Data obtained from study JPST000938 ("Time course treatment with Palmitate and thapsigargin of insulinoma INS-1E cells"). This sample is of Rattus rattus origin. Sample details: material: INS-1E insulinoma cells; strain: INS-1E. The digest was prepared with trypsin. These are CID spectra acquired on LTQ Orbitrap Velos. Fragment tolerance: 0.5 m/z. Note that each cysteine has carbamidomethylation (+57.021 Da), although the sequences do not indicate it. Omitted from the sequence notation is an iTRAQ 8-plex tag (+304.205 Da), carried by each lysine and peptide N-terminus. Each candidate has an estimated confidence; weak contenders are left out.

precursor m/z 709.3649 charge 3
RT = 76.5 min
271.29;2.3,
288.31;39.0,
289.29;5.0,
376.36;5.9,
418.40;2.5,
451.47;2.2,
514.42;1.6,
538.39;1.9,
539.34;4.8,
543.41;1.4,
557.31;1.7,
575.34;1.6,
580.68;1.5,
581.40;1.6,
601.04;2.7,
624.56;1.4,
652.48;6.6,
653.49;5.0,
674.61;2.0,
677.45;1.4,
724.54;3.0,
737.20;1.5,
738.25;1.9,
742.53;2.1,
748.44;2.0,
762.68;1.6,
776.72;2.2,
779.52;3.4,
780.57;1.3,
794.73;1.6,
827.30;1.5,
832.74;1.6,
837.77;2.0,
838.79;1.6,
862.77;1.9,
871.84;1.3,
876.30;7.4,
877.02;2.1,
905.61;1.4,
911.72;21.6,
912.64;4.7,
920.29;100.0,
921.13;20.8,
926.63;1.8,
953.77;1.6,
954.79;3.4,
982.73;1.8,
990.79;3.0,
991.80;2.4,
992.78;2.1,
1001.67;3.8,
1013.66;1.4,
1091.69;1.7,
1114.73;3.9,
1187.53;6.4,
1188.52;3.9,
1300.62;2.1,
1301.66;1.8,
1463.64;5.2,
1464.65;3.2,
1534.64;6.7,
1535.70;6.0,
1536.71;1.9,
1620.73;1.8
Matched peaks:
- 271.29: y2-NH3
- 288.31: y2
- 376.36: b1
- 539.34: b2
- 601.04: b8 2+
- 652.48: b3
- 776.72: b11 2+
- 779.52: y7
- 780.57: y7 13C
- 876.30: y15 2+
- 920.29: b14 2+
Plausible peptides:
1. AYLPVNESFGFTADLR and a sodium ion in place of a proton (+21.982 Da), position not fixed by the fragments, fairly high
Neutral mass: 2125.073 Da